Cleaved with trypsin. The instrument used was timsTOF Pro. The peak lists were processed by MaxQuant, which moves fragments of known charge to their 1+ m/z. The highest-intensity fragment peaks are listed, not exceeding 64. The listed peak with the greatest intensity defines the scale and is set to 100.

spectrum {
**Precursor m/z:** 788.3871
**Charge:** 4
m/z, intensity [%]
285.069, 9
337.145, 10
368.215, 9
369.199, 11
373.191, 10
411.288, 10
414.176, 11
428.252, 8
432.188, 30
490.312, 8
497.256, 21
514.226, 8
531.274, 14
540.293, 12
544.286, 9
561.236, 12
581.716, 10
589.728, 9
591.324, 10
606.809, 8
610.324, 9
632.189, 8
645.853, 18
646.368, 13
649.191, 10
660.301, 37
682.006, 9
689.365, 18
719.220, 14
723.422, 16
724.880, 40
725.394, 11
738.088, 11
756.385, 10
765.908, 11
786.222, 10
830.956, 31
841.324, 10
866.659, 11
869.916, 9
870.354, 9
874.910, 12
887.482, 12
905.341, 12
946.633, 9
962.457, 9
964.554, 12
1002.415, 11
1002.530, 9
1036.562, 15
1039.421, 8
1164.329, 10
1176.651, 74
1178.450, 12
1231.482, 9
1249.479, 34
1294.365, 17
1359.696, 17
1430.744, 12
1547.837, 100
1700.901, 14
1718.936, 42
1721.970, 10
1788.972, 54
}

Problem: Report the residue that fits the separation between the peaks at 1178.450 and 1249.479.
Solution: Difference 71.029, in line with alanine (A) (residue mass 71.037).

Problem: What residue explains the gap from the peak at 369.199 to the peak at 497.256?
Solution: The spacing of 128.057 matches glutamine (Q), whose residue mass is 128.059.

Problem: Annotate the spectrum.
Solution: 369.199 is y3; 414.176 is b4-H2O; 432.188 is b4; 497.256 is y4; 514.226 is b5-NH3; 540.293 is y9++; 645.853 is y11++; 660.301 is b6; 689.365 is y12++; 723.422 is y6; 724.880 is y13++; 765.908 is y14-NH3++; 830.956 is y15++; 964.554 is y8; 1176.651 is y10; 1178.450 is b11; 1231.482 is b12-H2O; 1249.479 is b12; 1359.696 is y12-H2O; 1430.744 is y13-H2O; 1547.837 is y14; 1700.901 is y16-NH3; 1788.972 is y17

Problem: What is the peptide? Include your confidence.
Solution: MVNSVEGC[+57.0215]ADDALAGLVASNPDLQLLQGHR (99%)